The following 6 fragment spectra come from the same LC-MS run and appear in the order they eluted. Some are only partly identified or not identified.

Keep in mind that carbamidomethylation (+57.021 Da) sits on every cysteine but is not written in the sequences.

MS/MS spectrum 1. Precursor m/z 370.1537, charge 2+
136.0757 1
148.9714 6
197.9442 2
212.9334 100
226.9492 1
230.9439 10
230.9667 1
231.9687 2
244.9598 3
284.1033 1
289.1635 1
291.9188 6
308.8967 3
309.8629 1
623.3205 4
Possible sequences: none found

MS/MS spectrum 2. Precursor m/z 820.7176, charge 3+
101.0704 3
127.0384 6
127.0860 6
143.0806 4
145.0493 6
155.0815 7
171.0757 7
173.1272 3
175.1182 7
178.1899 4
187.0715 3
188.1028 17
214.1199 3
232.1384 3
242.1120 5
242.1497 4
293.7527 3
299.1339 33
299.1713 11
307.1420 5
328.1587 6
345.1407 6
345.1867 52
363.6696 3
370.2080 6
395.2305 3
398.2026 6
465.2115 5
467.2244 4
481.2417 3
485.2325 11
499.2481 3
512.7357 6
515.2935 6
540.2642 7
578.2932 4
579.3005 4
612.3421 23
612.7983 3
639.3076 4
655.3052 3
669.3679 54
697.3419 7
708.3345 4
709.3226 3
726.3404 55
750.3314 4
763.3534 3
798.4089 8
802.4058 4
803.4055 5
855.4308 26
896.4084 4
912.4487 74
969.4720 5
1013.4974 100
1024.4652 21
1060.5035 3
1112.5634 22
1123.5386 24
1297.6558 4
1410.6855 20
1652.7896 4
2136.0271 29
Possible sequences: none found

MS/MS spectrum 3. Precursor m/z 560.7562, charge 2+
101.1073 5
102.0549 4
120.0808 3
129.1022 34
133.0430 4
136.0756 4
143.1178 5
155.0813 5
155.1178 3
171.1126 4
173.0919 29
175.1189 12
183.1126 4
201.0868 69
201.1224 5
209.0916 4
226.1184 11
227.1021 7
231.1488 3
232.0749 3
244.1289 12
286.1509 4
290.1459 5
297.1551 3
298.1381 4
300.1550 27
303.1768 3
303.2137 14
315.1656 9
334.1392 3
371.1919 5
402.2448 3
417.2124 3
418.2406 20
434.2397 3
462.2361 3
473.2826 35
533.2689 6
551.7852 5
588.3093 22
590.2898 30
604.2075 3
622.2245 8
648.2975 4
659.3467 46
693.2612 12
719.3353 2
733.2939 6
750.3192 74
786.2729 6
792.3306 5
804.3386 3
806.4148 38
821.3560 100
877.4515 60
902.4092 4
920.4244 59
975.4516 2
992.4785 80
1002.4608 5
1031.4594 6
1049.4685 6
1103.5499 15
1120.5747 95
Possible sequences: no confident match

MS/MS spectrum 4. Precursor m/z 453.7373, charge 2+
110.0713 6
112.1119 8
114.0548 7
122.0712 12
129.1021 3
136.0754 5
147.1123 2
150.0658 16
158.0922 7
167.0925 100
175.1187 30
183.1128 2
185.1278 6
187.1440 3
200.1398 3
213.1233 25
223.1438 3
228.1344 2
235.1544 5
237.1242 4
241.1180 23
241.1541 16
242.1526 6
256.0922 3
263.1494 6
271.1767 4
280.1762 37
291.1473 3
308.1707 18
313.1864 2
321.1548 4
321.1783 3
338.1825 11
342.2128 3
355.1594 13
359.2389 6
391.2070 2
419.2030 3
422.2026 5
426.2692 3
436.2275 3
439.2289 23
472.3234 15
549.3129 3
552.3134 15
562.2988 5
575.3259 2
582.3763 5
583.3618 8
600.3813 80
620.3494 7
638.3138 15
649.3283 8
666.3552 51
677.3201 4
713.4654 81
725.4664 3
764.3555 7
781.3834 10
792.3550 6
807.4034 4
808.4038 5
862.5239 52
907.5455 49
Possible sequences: unassigned

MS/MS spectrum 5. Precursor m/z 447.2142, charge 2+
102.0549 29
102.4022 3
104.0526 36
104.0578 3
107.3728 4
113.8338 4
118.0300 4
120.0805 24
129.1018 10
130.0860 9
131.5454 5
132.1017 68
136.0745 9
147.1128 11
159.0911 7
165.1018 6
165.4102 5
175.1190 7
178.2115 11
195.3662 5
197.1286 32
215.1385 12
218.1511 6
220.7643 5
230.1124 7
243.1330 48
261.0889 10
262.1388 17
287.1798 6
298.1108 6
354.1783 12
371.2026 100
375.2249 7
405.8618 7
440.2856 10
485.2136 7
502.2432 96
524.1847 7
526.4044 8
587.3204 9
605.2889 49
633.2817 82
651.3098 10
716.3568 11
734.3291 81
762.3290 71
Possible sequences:
- RVDMMEL	0.60
- something unlisted	0.40
Interpreted peaks: 132.1017 (y(1) +L) | 371.2026 (b(3) +RVD) | 502.2432 (b(4) +M) | 633.2817 (b(5) +M) | 762.3290 (b(6) +E) | 243.1330 (y(2)-H2O) | 354.1783 (b(3)-NH3) | 485.2136 (b(4)-NH3) | 605.2889 (a(5)) | 734.3291 (a(6)) | 261.0889 (int. ME) | 102.0549 (immonium E) | 104.0526 (immonium M)

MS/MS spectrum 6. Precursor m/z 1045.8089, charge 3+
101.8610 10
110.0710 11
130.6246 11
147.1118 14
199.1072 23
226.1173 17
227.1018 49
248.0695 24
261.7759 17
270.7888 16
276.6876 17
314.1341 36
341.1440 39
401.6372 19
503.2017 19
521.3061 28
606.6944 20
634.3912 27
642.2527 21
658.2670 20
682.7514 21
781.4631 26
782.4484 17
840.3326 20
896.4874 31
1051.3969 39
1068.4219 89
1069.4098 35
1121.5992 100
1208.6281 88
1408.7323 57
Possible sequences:
- GTDHPCTANNPESCSVSLSPQDFINLFK	0.90
Modifications: only the fixed ones
Monoisotopic mass: 3134.4073 Da
Share of listed intensity explained: 77%
Bond coverage: 10 of 27
Interpreted peaks: 147.1118 (y(1) +K) | 521.3061 (y(4) +NLF) | 634.3912 (y(5) +I) | 781.4631 (y(6) +F) | 896.4874 (y(7) +D) | 1121.5992 (y(9) +PQ) | 1208.6281 (y(10) +S) | 1408.7323 (y(12) +SL) | 840.3326 (b(8)) | 1068.4219 (b(10) +NN) | 1051.3969 (b(10)-NH3) | 682.7514 (b(13)-NH3++) | 199.1072 (int. PE-CO) | 226.1173 (int. PQ) | 227.1018 (int. PE) | 248.0695 (int. SC) | 314.1341 (int. PES) | 341.1440 (int. NPE) | 110.0710 (immonium H)

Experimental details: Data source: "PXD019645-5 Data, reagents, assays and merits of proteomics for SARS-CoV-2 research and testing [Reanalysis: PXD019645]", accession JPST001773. Deep-scale proteomes of cell line models used in SARS-CoV-2 research (Calu-3, Caco-2, ACE2-transfected A549, Vero E6) and proteome changes upon viral infection of Vero E6 cells, reanalysed here. Protease: trypsin. Instrument | Orbitrap Fusion Lumos.